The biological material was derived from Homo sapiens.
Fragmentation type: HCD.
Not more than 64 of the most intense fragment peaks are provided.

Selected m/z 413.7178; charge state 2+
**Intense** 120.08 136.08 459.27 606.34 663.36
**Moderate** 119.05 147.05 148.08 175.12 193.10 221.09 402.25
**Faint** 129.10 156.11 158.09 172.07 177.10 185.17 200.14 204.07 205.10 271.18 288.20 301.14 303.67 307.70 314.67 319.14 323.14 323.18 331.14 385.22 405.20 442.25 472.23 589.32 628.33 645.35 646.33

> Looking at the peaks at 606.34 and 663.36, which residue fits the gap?
Gap of 57.02 observed, consistent with residue mass 57.02 for glycine (G).

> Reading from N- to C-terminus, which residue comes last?
Arginine, R.

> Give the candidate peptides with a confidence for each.
YGFGNLR
Estimated probability: 0.99

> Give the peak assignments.
120.08 is imm. F; 136.08 is imm. Y; 158.09 is y(1)-17; 172.07 is internal GN; 175.12 is y(1); 177.10 is internal GF-28; 193.10 is a(2); 205.10 is internal GF; 221.09 is b(2); 271.18 is y(2)-17; 288.20 is y(2); 303.67 is y(5)^2; 319.14 is internal FGN; 385.22 is y(3)-17; 402.25 is y(3); 405.20 is precursor-17^2; 442.25 is y(4)-17; 459.27 is y(4); 589.32 is y(5)-17; 606.34 is y(5); 646.33 is y(6)-17; 663.36 is y(6)

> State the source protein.
Protein SHQ1 homolog (SHQ1, Q6PI26), residues 148 to 154.